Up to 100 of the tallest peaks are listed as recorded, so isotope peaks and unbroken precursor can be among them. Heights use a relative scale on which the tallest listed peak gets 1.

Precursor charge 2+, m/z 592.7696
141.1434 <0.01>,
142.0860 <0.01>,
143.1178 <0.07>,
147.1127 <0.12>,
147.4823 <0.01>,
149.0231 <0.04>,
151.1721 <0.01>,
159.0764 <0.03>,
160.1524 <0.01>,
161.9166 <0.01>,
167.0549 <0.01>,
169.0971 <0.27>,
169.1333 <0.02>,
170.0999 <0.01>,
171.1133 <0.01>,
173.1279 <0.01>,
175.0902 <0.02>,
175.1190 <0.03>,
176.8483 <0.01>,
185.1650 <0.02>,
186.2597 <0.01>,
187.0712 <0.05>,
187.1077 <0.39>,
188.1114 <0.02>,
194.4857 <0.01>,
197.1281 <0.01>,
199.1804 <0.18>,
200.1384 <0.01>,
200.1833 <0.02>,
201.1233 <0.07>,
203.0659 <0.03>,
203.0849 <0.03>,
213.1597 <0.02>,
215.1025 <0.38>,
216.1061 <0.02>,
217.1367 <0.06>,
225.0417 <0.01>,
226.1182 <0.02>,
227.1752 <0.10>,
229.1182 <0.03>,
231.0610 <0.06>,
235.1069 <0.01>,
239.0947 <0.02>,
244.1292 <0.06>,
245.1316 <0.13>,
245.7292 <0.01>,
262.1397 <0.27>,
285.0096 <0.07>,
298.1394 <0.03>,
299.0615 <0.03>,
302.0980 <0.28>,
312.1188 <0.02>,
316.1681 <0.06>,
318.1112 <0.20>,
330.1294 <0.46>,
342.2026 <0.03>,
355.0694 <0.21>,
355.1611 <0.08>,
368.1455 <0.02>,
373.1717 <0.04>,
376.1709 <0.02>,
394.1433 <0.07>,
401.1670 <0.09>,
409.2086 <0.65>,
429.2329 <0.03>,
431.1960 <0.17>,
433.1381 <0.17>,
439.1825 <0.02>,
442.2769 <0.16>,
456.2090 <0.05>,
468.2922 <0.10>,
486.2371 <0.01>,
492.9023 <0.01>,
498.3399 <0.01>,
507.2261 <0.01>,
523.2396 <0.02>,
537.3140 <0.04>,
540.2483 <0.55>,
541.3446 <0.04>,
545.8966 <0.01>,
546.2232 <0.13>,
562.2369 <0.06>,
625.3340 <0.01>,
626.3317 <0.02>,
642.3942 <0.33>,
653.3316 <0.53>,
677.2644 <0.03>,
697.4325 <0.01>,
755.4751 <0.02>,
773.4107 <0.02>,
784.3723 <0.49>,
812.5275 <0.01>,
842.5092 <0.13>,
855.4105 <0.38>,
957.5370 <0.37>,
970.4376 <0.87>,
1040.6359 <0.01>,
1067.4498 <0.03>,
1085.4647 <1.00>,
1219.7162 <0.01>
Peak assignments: y1+ 147.1127, y2+ 262.1397, y3+ 409.2086, y4+ 540.2483, y5+ 653.3316, y6+ 784.3723, y7+ 855.4105, y8+ 970.4376, y9+ 1085.4647, b2+ 215.1025, b3+ 330.1294, b4+ 401.1670, y2-H2O+ 244.1292, y9-H2O+ 1067.4498, b3-H2O+ 312.1188, a2+ 187.1077, a4+ 373.1717, DA-CO internal 159.0764, AM-CO internal 175.0902, DA internal 187.0712, DD-CO internal 203.0659, AM internal 203.0849, ML-CO internal 217.1367, DD internal 231.0610, ML internal 245.1316, DDA internal 302.0980, AML internal 316.1681, DAM internal 318.1112, MLM internal 376.1709, MFD internal 394.1433, DAML internal 431.1960, DDAM internal 433.1381, LMFD internal 507.2261, MLMF internal 523.2396, a2+ iso1 188.1114, b2+ iso1 216.1061
Call: VDDAMLMFDK, probability 0.99
Formula: C51H81N11O17S2
Precursor error: -0.6 ppm
Backbone bonds with an ion: 9 of 9
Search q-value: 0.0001
Source protein: RNA-binding protein Musashi homolog 1 (Msi1, Q61474)
Taxon: Mus musculus

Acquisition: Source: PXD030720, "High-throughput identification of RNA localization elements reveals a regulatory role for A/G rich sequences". The specimen is from Mus musculus. Sample conditions: material: RNA pull-down eluate from differentiated neuronal cell lysate; extract: desthiobiotinylated RNA affinity purification. Digested with trypsin. The mass spectrometer was Q Exactive HF. The peak lists were processed by MaxQuant, which moves fragments of known charge to their 1+ m/z.